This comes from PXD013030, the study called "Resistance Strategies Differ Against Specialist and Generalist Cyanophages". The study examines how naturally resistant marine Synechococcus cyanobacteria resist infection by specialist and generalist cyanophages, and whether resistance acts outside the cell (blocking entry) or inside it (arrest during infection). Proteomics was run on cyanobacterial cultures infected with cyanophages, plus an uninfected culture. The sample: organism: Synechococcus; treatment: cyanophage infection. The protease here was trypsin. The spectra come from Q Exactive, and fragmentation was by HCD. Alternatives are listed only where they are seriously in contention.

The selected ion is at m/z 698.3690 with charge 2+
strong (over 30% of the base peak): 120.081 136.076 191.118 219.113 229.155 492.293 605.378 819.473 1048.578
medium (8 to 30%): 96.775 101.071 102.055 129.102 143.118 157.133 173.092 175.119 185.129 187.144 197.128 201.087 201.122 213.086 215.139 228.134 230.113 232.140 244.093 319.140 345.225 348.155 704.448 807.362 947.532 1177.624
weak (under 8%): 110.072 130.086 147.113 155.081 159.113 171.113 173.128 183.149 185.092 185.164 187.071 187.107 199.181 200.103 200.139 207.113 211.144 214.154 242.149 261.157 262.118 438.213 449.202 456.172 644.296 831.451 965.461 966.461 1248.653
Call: FAETQDVIFLGR
ID confidence: very high, 99%
Modifications: none | Elemental formula: C64H98N16O19 | Calculated monoisotopic mass: 1394.7194 Da | Error: +2.9 ppm | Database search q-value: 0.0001 | Measured neutral mass: 1394.723 Da | Order not fixed by the main ion series: none
Marked peaks:
| m/z | ion |
|---|---|
| 101.071 | immonium Q |
| 102.055 | immonium E |
| 120.081 | immonium F |
| 143.118 | internal-LG-CO |
| 171.113 | internal-LG |
| 173.092 | internal-AE-CO |
| 175.119 | y(1) |
| 191.118 | a(2) |
| 201.087 | internal-AE |
| 219.113 | b(2) |
| 230.113 | internal-TQ |
| 232.140 | y(2) |
| 244.093 | internal-QD |
| 261.157 | internal-IF |
| 345.225 | y(3) |
| 348.155 | b(3) |
| 449.202 | b(4) |
| 492.293 | y(4) |
| 605.378 | y(5) |
| 704.448 | y(6) |
| 819.473 | y(7) |
| 947.532 | y(8) |
| 1048.578 | y(9) |
| 1177.624 | y(10) |
| 1248.653 | y(11) |